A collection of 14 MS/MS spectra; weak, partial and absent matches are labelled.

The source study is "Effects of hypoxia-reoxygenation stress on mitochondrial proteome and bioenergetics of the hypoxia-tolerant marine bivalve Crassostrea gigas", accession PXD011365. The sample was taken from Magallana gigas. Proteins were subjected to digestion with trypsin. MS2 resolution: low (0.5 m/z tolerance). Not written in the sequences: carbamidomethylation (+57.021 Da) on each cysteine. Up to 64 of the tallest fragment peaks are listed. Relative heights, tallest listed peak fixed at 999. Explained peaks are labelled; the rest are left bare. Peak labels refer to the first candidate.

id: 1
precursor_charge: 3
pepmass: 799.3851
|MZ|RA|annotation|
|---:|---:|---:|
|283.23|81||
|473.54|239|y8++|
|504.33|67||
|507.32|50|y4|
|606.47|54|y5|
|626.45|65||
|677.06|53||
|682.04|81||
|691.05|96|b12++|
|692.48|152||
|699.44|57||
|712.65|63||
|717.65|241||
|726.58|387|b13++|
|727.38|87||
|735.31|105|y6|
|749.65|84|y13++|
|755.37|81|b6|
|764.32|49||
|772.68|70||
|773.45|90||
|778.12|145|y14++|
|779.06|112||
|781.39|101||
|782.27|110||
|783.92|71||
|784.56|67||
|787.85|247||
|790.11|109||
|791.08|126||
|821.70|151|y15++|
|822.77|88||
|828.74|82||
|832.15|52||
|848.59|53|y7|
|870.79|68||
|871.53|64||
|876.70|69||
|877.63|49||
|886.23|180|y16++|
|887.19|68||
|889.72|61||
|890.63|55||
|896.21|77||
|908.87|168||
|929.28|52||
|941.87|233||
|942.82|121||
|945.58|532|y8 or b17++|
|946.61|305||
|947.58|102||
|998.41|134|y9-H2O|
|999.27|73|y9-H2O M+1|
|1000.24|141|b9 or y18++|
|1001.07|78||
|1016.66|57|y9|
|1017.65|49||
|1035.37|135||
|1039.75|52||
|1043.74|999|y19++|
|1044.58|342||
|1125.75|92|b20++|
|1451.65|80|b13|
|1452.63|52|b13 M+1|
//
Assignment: FYSDLESGTHNEAPLEVFNVK
P(correct): 99%
Backbone bonds with an ion: 12 of 20

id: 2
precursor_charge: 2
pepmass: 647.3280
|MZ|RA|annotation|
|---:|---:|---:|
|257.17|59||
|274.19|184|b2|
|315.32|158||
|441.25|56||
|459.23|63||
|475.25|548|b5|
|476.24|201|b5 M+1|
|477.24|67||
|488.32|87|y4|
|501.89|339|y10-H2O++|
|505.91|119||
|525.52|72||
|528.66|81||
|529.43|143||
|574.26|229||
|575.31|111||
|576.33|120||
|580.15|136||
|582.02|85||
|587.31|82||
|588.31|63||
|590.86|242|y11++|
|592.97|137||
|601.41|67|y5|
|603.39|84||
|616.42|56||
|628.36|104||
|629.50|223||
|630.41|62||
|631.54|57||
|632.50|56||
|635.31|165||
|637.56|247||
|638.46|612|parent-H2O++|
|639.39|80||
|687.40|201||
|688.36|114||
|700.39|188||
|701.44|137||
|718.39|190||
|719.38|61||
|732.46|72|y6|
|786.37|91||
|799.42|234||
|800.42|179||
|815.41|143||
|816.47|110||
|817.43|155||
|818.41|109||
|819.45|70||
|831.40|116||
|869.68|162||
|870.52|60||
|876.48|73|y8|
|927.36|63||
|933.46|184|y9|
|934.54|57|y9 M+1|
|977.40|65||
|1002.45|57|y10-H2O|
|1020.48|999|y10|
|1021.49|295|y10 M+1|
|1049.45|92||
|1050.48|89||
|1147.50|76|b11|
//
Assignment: LCSGGSMLDIIK
P(correct): 99%
Backbone bonds with an ion: 9 of 11

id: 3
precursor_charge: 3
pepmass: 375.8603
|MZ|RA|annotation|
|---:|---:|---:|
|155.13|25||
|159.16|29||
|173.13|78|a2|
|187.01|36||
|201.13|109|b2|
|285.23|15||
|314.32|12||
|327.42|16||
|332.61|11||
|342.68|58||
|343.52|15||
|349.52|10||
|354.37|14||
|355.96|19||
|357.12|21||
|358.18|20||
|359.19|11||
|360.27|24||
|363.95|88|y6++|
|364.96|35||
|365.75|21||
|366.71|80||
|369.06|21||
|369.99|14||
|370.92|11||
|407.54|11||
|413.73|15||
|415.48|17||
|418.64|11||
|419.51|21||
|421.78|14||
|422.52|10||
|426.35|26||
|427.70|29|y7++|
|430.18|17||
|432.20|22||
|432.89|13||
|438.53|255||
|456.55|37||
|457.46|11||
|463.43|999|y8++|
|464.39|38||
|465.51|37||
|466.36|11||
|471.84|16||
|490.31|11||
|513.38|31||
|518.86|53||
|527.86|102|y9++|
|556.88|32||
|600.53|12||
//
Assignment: AEAQVHVSER
P(correct): 99%
Backbone bonds with an ion: 4 of 9

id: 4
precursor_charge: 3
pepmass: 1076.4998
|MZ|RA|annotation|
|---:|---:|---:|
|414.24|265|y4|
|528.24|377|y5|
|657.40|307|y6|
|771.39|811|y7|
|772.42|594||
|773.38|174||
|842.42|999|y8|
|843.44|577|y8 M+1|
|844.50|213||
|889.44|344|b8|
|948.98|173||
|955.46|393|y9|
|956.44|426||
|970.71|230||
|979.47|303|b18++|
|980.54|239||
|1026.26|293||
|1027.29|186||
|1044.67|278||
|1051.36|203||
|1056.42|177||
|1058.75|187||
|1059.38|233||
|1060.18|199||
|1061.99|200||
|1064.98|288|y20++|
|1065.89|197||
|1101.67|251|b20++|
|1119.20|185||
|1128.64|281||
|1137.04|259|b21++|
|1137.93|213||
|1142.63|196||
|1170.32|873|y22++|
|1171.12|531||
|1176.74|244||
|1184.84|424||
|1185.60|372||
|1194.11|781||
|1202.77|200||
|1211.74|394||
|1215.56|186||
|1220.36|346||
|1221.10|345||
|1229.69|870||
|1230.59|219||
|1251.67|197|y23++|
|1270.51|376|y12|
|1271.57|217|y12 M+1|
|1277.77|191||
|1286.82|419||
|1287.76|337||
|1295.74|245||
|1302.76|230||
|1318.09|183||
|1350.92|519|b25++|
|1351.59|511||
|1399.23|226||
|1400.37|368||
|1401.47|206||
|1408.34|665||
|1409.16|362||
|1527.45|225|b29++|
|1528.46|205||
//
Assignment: LSHLTSSYPNCDPVSDAIEDALANENPAAR
P(correct): 90%
Backbone bonds with an ion: 12 of 29

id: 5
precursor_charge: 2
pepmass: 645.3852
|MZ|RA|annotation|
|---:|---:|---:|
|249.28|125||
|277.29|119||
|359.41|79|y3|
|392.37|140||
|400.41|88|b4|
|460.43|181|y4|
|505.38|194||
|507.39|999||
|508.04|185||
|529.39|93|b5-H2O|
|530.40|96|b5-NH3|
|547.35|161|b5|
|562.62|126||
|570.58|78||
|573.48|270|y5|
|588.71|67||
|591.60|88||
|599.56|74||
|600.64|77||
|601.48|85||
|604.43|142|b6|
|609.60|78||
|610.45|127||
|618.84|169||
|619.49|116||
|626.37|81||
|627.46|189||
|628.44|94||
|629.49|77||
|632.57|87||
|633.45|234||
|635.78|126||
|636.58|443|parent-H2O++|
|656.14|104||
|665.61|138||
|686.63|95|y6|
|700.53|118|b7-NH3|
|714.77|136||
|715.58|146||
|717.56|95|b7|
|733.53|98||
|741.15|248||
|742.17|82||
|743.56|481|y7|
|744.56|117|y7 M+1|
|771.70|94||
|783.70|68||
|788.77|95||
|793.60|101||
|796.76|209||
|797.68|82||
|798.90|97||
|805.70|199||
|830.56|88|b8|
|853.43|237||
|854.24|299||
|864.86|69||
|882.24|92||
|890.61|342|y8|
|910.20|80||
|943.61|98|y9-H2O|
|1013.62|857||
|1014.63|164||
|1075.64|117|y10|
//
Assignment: LTNAFGILTLAR
P(correct): 50%
Alternatives: LTNAFGLLTLAR, 50%

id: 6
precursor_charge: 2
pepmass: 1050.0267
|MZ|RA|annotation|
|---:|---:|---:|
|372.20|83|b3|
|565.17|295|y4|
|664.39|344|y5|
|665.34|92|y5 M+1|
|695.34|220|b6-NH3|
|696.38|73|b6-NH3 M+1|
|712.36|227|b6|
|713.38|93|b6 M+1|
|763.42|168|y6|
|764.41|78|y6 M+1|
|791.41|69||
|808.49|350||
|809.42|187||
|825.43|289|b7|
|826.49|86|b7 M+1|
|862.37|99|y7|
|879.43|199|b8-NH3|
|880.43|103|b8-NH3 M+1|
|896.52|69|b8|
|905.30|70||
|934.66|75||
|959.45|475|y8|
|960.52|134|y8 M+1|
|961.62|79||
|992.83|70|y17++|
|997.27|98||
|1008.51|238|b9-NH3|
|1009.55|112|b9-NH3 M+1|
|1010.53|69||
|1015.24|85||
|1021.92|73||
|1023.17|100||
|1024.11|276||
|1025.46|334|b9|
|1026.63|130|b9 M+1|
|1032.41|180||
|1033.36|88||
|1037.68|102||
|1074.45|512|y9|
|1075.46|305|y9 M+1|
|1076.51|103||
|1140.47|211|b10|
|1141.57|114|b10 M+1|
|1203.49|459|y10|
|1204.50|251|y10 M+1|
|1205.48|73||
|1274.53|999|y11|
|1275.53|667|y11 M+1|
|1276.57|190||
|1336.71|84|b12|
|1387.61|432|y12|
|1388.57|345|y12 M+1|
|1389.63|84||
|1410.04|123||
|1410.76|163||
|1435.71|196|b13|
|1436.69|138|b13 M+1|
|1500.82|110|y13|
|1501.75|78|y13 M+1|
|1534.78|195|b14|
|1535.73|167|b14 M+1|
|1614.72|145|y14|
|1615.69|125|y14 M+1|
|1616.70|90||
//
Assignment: NWAINLIAEDPVVVCEEK
P(correct): 99%
Backbone bonds with an ion: 13 of 17

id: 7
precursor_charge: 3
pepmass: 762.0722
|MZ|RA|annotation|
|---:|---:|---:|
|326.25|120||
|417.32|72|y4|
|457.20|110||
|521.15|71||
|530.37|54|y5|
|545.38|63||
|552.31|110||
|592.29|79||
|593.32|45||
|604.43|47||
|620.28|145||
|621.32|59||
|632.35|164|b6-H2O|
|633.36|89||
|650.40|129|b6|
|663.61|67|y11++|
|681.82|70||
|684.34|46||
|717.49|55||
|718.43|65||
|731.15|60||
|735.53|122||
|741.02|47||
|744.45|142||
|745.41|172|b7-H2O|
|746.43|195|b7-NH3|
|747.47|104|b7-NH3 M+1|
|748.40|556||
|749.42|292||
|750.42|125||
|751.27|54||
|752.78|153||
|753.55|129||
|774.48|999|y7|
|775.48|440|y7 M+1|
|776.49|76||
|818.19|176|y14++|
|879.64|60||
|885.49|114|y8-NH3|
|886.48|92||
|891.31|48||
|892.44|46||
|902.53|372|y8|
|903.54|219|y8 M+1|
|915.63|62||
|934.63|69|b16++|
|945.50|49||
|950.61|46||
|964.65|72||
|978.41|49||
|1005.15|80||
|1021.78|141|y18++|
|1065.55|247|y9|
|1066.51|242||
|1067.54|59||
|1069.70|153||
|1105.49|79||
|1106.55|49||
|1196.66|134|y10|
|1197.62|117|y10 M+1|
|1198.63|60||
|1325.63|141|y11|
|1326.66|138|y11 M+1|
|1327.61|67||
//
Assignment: ELPNPVIPVEMYQPFIQAAK
P(correct): 99%
Backbone bonds with an ion: 9 of 19

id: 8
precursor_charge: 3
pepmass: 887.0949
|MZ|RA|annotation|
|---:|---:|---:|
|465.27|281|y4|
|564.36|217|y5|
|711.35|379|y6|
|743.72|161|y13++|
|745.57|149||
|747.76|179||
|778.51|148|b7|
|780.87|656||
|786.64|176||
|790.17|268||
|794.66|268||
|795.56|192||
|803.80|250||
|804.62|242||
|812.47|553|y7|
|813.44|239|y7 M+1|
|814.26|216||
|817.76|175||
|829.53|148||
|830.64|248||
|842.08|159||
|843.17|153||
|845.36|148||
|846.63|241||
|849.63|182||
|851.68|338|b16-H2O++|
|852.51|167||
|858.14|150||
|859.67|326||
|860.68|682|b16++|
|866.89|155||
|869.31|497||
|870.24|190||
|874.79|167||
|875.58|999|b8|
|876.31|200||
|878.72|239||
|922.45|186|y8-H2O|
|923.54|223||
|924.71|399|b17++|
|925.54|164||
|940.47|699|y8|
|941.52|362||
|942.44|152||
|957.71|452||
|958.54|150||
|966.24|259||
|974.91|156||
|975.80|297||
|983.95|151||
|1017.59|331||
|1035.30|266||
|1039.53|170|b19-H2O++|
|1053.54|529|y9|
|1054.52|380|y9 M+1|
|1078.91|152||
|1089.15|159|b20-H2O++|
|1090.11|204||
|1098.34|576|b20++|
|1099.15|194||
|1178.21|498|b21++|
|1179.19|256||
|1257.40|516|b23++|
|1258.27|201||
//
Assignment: TTANFDKPEGLFDGLLQTM[Oxidation]VCGTK
P(correct): 99%
Backbone bonds with an ion: 11 of 23

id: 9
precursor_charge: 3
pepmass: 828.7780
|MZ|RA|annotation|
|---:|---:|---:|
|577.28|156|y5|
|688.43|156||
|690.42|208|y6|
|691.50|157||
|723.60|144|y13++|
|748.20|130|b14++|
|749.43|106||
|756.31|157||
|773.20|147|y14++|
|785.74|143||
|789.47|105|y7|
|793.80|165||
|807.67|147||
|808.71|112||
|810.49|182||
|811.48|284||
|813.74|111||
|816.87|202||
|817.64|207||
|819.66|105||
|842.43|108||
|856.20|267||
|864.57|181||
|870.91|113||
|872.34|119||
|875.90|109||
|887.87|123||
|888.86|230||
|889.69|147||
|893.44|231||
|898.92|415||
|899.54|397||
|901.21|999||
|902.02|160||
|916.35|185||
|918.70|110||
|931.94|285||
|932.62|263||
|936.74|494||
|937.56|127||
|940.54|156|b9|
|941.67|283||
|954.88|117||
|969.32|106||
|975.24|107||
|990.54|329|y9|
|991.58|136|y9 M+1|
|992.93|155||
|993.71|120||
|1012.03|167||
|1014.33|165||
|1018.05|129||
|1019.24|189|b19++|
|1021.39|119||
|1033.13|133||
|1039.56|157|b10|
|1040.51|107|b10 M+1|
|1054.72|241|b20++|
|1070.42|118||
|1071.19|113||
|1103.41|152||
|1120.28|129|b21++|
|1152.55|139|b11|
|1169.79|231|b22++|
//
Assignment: LSAGPQTWVVLNDINSVLEAMVK
P(correct): 90%
Backbone bonds with an ion: 11 of 22

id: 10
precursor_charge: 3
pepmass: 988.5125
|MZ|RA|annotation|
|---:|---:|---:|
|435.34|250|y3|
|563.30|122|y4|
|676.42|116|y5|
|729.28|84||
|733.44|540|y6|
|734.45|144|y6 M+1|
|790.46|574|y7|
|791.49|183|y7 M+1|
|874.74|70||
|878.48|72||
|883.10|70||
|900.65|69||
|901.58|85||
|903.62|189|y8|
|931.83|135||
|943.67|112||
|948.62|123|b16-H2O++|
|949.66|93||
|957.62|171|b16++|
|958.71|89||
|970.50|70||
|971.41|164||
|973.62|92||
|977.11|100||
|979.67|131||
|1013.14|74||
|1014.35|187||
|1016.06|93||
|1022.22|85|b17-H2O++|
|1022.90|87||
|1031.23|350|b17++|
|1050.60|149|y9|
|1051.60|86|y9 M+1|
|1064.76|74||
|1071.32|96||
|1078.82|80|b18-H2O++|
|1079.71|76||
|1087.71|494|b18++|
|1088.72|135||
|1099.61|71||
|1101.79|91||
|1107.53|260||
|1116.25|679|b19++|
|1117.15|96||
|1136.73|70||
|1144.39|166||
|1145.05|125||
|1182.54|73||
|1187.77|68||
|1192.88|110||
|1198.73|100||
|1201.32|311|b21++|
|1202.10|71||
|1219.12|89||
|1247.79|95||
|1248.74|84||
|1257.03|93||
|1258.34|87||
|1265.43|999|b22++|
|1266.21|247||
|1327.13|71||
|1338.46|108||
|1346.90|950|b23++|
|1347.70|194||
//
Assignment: AHQNTLENYPQFLMLLFIGGLQYPR
P(correct): 90%
Backbone bonds with an ion: 8 of 24

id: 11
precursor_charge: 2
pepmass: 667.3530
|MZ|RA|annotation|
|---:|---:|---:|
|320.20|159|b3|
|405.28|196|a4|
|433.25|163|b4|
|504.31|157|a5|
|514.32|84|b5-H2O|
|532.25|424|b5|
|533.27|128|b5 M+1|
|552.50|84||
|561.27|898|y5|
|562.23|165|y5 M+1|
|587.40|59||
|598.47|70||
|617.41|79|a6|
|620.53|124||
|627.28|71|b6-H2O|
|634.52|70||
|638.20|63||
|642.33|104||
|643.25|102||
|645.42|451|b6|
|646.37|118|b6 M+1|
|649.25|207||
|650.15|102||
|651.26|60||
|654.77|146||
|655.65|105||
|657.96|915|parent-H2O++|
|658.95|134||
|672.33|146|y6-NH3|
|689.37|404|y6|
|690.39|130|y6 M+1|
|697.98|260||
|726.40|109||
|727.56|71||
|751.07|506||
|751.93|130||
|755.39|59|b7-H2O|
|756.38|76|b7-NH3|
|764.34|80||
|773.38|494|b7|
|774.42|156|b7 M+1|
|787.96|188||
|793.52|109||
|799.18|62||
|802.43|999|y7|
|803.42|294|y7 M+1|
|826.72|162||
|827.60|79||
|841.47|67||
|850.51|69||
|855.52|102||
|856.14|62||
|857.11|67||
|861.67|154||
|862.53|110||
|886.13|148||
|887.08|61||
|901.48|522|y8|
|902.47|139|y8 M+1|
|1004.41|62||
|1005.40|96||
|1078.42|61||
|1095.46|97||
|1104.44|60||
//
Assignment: FGDIVLQPDTTK
P(correct): 90%
Backbone bonds with an ion: 5 of 11

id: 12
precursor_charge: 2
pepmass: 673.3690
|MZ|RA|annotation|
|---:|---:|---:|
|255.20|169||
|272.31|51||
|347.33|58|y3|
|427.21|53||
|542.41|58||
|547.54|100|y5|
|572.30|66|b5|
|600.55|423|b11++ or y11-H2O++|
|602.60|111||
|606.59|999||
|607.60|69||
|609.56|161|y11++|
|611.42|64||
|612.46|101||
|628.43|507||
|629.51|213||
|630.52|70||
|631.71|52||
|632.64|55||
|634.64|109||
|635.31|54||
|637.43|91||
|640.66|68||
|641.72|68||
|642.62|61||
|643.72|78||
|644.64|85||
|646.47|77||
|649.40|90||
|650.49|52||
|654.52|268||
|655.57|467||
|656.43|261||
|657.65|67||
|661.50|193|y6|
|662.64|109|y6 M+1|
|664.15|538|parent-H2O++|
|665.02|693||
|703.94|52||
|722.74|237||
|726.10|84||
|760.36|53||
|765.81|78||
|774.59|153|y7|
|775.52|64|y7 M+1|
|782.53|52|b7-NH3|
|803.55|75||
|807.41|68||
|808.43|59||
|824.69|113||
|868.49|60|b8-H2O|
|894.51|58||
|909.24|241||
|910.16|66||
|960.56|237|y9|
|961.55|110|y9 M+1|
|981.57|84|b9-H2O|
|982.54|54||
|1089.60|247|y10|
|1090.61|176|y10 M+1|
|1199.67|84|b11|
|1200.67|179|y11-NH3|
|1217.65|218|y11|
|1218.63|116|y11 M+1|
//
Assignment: KQEGEINSLSLK
P(correct): 99%
Backbone bonds with an ion: 8 of 11

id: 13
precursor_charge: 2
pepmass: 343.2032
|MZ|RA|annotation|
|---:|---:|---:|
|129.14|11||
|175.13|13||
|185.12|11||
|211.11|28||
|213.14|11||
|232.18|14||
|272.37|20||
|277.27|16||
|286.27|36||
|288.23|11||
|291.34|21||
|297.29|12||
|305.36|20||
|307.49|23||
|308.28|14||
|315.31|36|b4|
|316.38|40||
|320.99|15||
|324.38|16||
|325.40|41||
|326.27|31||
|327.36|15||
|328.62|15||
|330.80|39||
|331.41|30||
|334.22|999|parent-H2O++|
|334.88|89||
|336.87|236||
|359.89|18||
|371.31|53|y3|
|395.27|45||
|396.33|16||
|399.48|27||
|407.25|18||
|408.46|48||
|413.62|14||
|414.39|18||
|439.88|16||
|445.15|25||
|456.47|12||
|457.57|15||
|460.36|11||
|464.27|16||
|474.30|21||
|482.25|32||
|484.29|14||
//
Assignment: GGSIVPR
P(correct): 95%
Backbone bonds with an ion: 1 of 6

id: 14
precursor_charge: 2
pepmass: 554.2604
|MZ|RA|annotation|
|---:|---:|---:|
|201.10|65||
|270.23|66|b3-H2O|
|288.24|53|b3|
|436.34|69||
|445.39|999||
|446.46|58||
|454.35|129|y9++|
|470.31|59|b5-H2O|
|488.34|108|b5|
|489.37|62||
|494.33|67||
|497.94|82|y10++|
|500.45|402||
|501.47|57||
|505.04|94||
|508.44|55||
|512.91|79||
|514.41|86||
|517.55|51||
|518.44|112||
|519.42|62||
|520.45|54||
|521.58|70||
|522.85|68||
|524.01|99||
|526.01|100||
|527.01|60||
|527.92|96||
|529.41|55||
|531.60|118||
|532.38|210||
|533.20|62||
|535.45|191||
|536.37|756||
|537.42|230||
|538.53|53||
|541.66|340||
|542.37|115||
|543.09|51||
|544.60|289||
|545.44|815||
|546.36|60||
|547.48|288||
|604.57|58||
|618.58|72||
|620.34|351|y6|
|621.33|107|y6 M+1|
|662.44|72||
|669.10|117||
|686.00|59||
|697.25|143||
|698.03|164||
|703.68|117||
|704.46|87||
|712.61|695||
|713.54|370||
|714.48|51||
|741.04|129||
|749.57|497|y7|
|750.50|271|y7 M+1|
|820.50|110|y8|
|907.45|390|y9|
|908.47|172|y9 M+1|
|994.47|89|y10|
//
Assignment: LSSAEGDETAK
P(correct): 99%
Backbone bonds with an ion: 5 of 10